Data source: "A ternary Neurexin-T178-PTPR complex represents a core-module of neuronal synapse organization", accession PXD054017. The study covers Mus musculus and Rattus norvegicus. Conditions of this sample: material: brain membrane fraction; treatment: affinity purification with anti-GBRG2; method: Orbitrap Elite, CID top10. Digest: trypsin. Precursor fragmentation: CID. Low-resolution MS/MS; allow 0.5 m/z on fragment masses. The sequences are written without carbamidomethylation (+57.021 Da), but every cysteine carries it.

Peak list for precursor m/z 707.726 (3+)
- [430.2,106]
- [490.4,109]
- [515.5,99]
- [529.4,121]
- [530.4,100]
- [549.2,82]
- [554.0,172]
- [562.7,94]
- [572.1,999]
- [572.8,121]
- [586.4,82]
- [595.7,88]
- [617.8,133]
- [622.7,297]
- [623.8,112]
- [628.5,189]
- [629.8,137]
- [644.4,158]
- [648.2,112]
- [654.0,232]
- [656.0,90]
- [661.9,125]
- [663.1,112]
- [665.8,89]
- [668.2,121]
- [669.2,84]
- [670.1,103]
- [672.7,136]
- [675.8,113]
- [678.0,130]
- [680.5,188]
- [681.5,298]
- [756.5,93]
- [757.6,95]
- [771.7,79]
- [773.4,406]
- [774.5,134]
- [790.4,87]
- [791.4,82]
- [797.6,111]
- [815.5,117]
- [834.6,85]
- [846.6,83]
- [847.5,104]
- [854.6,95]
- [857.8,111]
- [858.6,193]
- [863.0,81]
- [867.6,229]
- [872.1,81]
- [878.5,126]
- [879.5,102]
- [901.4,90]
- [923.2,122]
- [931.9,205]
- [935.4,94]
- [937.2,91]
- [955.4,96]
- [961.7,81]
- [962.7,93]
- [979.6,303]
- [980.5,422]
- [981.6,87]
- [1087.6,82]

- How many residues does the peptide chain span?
  Peptide length = 19 residues.

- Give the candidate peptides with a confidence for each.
  SEWKFTVTPSTTQVVGILK, probability 99%

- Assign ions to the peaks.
  y_4+ at 430.2; b_8++ at 490.4; y_5+ at 529.4; y_11++ at 572.1; y_12++ at 622.7; y_6+ at 628.5; y_7+ at 756.5; b_15++ at 846.6; b_7+ at 878.5; b_8+ at 979.6

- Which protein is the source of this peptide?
  F-actin-capping protein subunit alpha-2 (Capza2, P47754, Mus musculus), residues 175 to 193 (other genes whose proteins hold it: 1).

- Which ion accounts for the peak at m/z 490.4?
  The peak at m/z 490.4 is assigned to b_8++, which represents the first 8 residues (SEWKFTVT), charge 2+.